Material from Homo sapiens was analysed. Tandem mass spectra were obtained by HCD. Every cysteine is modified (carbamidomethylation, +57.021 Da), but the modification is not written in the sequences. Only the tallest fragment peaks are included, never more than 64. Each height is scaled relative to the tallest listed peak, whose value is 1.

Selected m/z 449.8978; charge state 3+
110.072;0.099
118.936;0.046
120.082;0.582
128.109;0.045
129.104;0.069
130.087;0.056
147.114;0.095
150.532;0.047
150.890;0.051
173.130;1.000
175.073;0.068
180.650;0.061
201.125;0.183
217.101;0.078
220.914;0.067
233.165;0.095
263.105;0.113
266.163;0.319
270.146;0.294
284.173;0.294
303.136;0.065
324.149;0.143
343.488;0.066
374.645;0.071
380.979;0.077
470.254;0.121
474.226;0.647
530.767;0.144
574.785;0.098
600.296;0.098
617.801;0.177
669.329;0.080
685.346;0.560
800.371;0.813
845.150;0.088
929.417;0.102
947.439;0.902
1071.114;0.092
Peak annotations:
ion	m/z
immonium H	110.072
immonium F	120.082
y1-18	129.104
y1-17	130.087
y1	147.114
a2	173.130
internal SS	175.073
b2	201.125
internal FD	263.105
y2-18	266.163
b3-18	270.146
y2	284.173
internal WH	324.149
y3	470.254
y7^2	474.226
y8^2	530.767
y10^2	617.801
y5	685.346
y6	800.371
y7	947.439
Plausible peptides:
* LSSLFDSQWHK (near certain, 99%)
Mass error: +7.2 ppm | Backbone bonds with an ion: 9 of 10 | Taxon: Homo sapiens | Measured neutral mass: 1346.672 Da